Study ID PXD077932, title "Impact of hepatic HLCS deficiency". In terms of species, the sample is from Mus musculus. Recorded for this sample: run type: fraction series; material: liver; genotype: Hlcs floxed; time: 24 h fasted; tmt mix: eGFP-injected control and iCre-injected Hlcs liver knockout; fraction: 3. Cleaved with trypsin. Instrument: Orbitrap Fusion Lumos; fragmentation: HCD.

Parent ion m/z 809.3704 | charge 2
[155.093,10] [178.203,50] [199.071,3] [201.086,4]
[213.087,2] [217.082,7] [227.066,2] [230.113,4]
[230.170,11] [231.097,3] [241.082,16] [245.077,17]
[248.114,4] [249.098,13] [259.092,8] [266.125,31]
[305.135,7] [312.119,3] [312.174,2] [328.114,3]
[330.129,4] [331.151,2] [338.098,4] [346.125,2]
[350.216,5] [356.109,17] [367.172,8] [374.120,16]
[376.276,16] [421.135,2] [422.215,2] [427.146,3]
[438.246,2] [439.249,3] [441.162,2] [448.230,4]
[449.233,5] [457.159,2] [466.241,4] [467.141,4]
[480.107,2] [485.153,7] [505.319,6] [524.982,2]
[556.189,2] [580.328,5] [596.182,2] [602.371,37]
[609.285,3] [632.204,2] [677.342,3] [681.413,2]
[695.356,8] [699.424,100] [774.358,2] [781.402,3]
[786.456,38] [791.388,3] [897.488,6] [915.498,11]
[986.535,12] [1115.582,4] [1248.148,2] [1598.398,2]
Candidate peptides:
- EEDEEAESPPEK[TMT6plex] - 99%
Mods: a TMT 6/10/11-plex tag on K12 | Molecular formula: C64[13C]4H105N14[15N]O30 | Error: +0.4 ppm | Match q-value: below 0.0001 | From protein: Nuclear ubiquitous casein and cyclin-dependent kinase substrate 1 (Nucks1, Q80XU3) | Organism: Mus musculus | Neutral mass: 1616.726 Da
Peak assignments:
[155.093,10] [?] [178.203,50] [?] [199.071,3] [int ES-H2O] [201.086,4] [int EA]
[213.087,2] [?] [217.082,7] [int ES] [227.066,2] [int ED-H2O] [230.113,4] [?]
[230.170,11] [tag ion] [231.097,3] [a2] [241.082,16] [b2-H2O] [245.077,17] [int ED]
[248.114,4] [?] [249.098,13] [?] [259.092,8] [b2] [266.125,31] [?]
[305.135,7] [?] [312.119,3] [int EEA-H2O] [312.174,2] [?] [328.114,3] [?]
[330.129,4] [int EEA] [331.151,2] [?] [338.098,4] [?] [346.125,2] [a3]
[350.216,5] [?] [356.109,17] [b3-H2O] [367.172,8] [?] [374.120,16] [b3]
[376.276,16] [y1] [421.135,2] [?] [422.215,2] [?] [427.146,3] [?]
[438.246,2] [?] [439.249,3] [?] [441.162,2] [?] [448.230,4] [?]
[449.233,5] [?] [457.159,2] [?] [466.241,4] [?] [467.141,4] [?]
[480.107,2] [?] [485.153,7] [b4-H2O] [505.319,6] [y2] [524.982,2] [?]
[556.189,2] [?] [580.328,5] [?] [596.182,2] [?] [602.371,37] [y3]
[609.285,3] [?] [632.204,2] [b5] [677.342,3] [?] [681.413,2] [y4-H2O]
[695.356,8] [?] [699.424,100] [y4] [774.358,2] [?] [781.402,3] [?]
[786.456,38] [y5] [791.388,3] [?] [897.488,6] [y6-H2O] [915.498,11] [y6]
[986.535,12] [y7] [1115.582,4] [y8] [1248.148,2] [?] [1598.398,2] [?]